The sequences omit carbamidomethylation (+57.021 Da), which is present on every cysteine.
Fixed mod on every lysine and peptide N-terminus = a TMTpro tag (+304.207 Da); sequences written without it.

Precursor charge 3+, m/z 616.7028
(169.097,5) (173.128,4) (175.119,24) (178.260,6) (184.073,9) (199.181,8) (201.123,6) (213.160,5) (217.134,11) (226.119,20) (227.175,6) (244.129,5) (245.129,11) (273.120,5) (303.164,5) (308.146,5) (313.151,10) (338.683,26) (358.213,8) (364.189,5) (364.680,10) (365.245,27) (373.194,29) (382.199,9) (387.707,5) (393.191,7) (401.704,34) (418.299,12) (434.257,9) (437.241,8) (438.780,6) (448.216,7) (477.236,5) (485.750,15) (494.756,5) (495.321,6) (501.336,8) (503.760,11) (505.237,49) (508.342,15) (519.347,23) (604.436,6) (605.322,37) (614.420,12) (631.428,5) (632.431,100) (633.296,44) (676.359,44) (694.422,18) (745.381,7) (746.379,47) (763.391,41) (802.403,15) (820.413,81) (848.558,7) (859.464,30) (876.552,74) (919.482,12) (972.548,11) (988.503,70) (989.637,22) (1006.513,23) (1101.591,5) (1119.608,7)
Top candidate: LTLPFLLLQGSADR (confidence 0.99)
PTMs: only the fixed ones
Elemental formula: C79[13C]7H143N19[15N]2O23
Monoisotopic mass: 1847.0841 Da
Mass error: +1.3 ppm
Share of listed intensity explained: 45%
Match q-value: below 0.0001
From protein: Monoglyceride lipase (Mgll, O35678)
Taxon: Mus musculus
Peak labels:
632.431	b3
876.552	b5
505.237	y5
746.379	y7
633.296	y6
859.464	y8
175.119	y1
519.347	b2
989.637	b6
614.420	b3-H2O
418.299	b1
245.129	int. PF
217.134	int. PF-CO
972.548	y9
358.213	int. LPF
199.181	int. LL-CO
501.336	b2-H2O
1119.608	y10
848.558	a5
448.216	y4
227.175	int. LL
604.436	a3
308.146	y6-H2O++
273.120	y2-NH3

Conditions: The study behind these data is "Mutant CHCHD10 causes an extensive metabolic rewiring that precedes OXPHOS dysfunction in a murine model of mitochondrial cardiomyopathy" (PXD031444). Species of origin: Mus musculus. Sample details: material: heart. enzyme=trypsin. Acquired on Orbitrap Fusion Lumos with HCD.